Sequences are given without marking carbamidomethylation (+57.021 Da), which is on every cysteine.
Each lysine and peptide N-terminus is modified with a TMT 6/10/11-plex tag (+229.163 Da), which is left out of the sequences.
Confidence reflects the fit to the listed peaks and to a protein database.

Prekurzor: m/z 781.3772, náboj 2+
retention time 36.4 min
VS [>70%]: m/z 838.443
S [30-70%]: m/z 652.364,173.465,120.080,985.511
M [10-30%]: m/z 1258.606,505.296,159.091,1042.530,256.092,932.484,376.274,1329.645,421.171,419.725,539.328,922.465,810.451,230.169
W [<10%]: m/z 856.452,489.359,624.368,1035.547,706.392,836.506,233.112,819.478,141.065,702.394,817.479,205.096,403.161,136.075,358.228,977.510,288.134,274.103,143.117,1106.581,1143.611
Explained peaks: 233.112 -> y2 +VD, 358.228 -> b1 +Q, 505.296 -> b2 +F, 652.364 -> b3 +F, 838.443 -> b4 +W, 985.511 -> b5 +F, 1042.530 -> b6 +G, 1258.606 -> b8 +TD, 1329.645 -> b9 +A, 624.368 -> a3, 810.451 -> a4, 205.096 -> internal-FG, 256.092 -> internal-GTD-H2O, 274.103 -> internal-GTD, 421.171 -> internal-FGTD, 120.080 -> F immonium, 159.091 -> W immonium, 230.169 -> intact tag
Possible identities:
  QFFWFGTDAVD	secure
Chemical formula: C73[13C]4H101N14[15N]O20
Monoisotopic mass: 1560.7452 Da
Precursor mass error: -3.4 ppm
Share of listed intensity explained: 64%
Bonds covered: 8 of 10
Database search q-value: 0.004
Protein match: Meiotic expression up-regulated protein 6 PH domain-containing protein (CTHT_0073550, G0SHV9)
Location: 96-106
Termini: one end was not made by the enzyme

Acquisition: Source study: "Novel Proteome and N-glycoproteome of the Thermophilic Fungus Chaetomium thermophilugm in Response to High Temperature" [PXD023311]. Species sampled: Thermochaetoides thermophila. Experimental condition: strain: CGMCC 3.17990; material: mycelium; medium: CCM medium; time: 3 days growth; temperature: 30, 50 and 55 °C mixed in one TMT set; fraction: 3. The digesting enzyme was trypsin. These are HCD spectra acquired on Q Exactive Plus.